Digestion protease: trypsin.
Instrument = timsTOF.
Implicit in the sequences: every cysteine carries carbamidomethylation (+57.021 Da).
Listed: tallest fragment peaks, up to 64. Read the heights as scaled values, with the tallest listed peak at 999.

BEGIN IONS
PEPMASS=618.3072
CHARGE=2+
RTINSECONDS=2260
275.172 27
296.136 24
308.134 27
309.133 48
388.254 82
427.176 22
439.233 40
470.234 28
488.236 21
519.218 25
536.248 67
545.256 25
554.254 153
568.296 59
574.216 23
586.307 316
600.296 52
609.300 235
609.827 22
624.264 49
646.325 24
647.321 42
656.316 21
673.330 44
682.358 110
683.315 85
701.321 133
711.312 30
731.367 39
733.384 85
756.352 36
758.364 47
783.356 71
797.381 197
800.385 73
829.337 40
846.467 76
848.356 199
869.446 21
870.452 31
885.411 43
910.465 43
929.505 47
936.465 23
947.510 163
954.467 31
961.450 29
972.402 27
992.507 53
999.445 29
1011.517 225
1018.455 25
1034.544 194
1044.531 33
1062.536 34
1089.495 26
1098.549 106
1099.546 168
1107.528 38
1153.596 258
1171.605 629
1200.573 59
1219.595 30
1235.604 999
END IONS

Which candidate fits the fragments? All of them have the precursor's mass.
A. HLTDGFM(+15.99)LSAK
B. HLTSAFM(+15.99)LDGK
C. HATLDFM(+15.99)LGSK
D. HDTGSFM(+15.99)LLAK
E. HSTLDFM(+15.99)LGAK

Best fit: E

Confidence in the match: high
Assigned peaks: 275.172 y3+ | 308.134 b3-H2O+ | 388.254 y4+ | 439.233 b4+ | 536.248 b5-H2O+ | 545.256 b10++ | 554.254 b5+ | 586.307 p-CH4SO++ | 609.300 p-H2O++ | 673.330 a6+ | 682.358 y6+ | 683.315 b6-H2O+ | 701.321 b6+ | 733.384 y7-CH4SO+ | 797.381 y7+ | 846.467 y8-CH4SO+ | 848.356 b7+ | 910.465 y8+ | 947.510 y9-CH4SO+ | 954.467 b9-CH4SO+ | 961.450 b8+ | 1011.517 y9+ | 1018.455 b9+ | 1034.544 y10-CH4SO+ | 1089.495 b10+ | 1098.549 y10+ | 1235.604 p+